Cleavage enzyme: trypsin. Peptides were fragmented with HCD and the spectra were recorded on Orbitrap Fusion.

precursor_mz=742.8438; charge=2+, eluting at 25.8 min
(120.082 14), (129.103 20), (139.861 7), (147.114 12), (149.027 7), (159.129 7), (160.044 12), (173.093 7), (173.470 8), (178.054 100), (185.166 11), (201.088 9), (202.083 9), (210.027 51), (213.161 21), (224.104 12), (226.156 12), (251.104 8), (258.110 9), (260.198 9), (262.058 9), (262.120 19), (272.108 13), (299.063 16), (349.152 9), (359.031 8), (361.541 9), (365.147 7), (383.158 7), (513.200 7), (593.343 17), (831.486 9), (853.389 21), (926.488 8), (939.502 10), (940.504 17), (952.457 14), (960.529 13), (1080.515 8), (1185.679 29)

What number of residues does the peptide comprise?
13 residues in total.

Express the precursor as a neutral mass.
1483.673 Da, calculated as (m/z − 1.00728) × 2.

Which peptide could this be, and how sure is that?
AEGFQVYDAWGNK, probability 0.99

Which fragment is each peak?
120.082: imm. F
129.103: y1-H2O+
147.114: y1+
173.093: a2+
201.088: b2+
258.110: b3+
853.389: y7+
952.457: y8+
1080.515: y9+

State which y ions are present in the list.
y1, y7, y8 and y9.